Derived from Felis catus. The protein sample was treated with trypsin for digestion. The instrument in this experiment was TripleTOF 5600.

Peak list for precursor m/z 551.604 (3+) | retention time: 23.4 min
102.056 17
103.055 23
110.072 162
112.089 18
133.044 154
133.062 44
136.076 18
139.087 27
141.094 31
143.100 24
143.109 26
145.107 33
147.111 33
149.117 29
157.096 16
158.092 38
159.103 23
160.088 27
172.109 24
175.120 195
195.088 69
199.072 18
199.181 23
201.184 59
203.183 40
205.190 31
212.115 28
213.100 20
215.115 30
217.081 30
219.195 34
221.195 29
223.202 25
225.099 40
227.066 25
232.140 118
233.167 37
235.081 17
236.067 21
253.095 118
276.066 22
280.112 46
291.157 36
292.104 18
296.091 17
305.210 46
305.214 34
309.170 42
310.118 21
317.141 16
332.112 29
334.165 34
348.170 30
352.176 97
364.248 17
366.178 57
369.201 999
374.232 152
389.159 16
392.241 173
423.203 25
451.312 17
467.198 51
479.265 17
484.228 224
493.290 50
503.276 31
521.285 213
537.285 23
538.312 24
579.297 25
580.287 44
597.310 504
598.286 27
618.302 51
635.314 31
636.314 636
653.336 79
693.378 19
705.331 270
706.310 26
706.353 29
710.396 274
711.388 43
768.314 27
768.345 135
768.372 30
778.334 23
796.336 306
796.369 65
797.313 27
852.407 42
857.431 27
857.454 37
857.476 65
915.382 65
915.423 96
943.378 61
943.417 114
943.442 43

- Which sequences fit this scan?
  1. (itraq8)-SEDC(cam)FILDHGR, very strong

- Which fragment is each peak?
  - 102.056: imm(E)
- 110.072: imm(H)
- 133.044: imm(C(cam))
- 158.092: y1-NH3
- 175.120: y1
- 195.088: HG internal
- 215.115: y2-NH3
- 225.099: DH-CO internal
- 232.140: y2
- 253.095: DH internal
- 276.066: DC(cam) internal
- 305.214: intact tag
- 352.176: y3-NH3
- 364.248: a1
- 366.178: LDH internal
- 369.201: y3
- 392.241: b1
- 467.198: y4-NH3
- 479.265: ILDH internal
- 484.228: y4
- 493.290: a2
- 503.276: b2-H2O
- 521.285: b2
- 579.297: y5-H2O
- 580.287: y5-NH3
- 597.310: y5
- 618.302: b3-H2O
- 636.314: b3
- 693.378: y6-NH3
- 710.396: y6
- 768.345: a4
- 778.334: b4-H2O
- 796.336: b4
- 857.454: y7
- 915.423: a5
- 943.417: b5

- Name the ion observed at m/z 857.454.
  Assignment for m/z 857.454: y7, i.e. the last 7 residues (FILDHGR), charge 1+.

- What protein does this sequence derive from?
  Gelsolin (GSN, A0ABI7X3H6), residues 337 to 347.